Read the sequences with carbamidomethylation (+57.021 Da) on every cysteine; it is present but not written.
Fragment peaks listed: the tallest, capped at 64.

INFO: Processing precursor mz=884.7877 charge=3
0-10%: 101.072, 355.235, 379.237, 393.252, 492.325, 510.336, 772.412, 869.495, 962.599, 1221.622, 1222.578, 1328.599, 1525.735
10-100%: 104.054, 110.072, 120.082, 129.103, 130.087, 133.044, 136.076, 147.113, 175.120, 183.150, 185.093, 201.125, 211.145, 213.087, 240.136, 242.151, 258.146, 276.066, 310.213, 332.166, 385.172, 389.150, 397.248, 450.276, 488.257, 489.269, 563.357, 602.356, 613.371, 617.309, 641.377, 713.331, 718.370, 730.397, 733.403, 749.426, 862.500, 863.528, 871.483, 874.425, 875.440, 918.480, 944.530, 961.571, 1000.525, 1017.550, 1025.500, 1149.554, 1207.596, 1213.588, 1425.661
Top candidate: PLVSLMMVEKVPDSTYEMIGGLDK
Confidence: 0.99
PTMs: none; Molecular formula: C117H194N26O37S3; Calculated monoisotopic mass: 2651.3260 Da; Backbone bonds with an ion: 16 of 23; Protein: 26S proteasome regulatory subunit 8 (PSMC5, P62195); Protein positions: 133-156; Measured neutral mass: 2651.341 Da
Identified fragments:
  104.054 imm M
  129.103 y1-H2O
  130.087 y1-NH3
  136.076 imm Y
  147.113 y1
  183.150 a2
  185.093 int(PD-CO)
  201.125 int(SL)
  211.145 b2
  213.087 int(PD)
  240.136 int(EK-H2O)
  258.146 int(EK)
  310.213 b3
  332.166 int(SLM)
  379.237 b4-H2O
  397.248 b4
  488.257 int(MVEK)
  489.269 y5
  492.325 b5-H2O
  510.336 b5
  602.356 y6
  641.377 b6
  713.331 y13++
  733.403 y7
  772.412 b7
  871.483 b8
  1000.525 b9
  1025.500 y9
  1213.588 y11
  1221.622 y22++
  1328.599 y12
  1425.661 y13

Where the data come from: The biological material was derived from Homo sapiens. Conditions of this sample: material: cell line; strain: IOSE397. Fragmentation method: HCD.